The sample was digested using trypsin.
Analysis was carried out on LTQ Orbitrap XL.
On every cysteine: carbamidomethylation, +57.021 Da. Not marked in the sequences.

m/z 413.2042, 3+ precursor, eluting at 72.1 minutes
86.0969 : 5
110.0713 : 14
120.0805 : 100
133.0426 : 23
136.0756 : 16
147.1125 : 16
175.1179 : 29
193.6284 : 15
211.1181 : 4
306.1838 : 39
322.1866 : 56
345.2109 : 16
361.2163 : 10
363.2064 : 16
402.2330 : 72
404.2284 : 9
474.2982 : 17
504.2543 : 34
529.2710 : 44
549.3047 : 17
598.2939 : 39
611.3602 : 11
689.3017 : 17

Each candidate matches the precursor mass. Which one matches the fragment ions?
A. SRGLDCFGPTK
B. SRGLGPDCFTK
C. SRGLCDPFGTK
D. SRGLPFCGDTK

Candidate A, SRGLDCFGPTK. b and y ion matches: 6 for A, 1 for B, 3 for C and 1 for D.

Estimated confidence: 99%
Ion assignments: {"immonium L/I": 86.0969, "immonium F": 120.0805, "immonium C(cam)": 133.0426, "y1": 147.1125, "y3": 345.2109, "y4": 402.2330, "b5": 529.2710, "y5": 549.3047, "b6": 689.3017}